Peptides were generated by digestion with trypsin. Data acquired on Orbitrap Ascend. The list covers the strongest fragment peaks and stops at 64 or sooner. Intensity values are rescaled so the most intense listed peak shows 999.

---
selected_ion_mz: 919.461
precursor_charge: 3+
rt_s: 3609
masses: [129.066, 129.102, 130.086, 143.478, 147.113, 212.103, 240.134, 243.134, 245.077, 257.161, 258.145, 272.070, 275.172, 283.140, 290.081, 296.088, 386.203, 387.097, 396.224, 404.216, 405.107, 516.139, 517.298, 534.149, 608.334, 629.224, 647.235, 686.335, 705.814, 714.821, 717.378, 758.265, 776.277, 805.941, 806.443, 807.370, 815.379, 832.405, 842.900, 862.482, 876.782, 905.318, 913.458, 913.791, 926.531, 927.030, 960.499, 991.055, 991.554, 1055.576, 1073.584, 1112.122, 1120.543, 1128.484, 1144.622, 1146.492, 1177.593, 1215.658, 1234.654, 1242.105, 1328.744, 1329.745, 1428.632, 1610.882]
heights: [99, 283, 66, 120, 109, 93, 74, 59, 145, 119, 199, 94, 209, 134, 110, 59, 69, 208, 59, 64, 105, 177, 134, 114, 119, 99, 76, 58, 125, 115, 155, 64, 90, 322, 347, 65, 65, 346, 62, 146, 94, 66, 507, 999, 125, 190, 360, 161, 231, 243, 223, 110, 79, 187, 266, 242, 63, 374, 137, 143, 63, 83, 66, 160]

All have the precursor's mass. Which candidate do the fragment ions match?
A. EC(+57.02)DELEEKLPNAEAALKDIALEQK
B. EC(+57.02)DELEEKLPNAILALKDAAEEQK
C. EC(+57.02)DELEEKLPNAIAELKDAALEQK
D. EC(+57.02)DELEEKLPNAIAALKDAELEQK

D, EC(+57.02)DELEEKLPNAIAALKDAELEQK. Ion matches (b and y): 22 for A, 22 for B, 25 for C and 29 for D.

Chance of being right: 0.99
Labelled peaks: {"y1+": 147.113, "y2+": 275.172, "y3+": 404.216, "y4+": 517.298, "y6+": 717.378, "y7+": 832.405, "y8+": 960.499, "y9+": 1073.584, "y10+": 1144.622, "y11+": 1215.658, "y11++": 608.334, "y12+": 1328.744, "y15+": 1610.882, "y15++": 805.941, "y16++": 862.482, "y17++": 926.531, "y18++": 991.055, "y19++": 1055.576, "y20++": 1112.122, "b2+": 290.081, "b3+": 405.107, "b4+": 534.149, "b5+": 647.235, "b6+": 776.277, "b7+": 905.318, "b9+": 1146.492, "b12+": 1428.632, "b12++": 714.821, "b20++": 1120.543, "y1-H2O+": 129.102, "y1-NH3+": 130.086, "y2-H2O+": 257.161, "y2-NH3+": 258.145, "y3-H2O+": 386.203, "y7-NH3+": 815.379, "b2-H2O+": 272.070, "b3-H2O+": 387.097, "b4-H2O+": 516.139, "b5-H2O+": 629.224, "b6-H2O+": 758.265, "b9-H2O+": 1128.484, "b12-H2O++": 705.814, "p-H2O+++": 913.458, "p-NH3+++": 913.791, "internal PN": 212.103, "internal EL": 243.134, "internal DE": 245.077, "internal PNA": 283.140, "internal LPNA": 396.224, "y15++ isotope": 806.443, "y17++ isotope": 927.030, "y18++ isotope": 991.554, "y12+ isotope": 1329.745}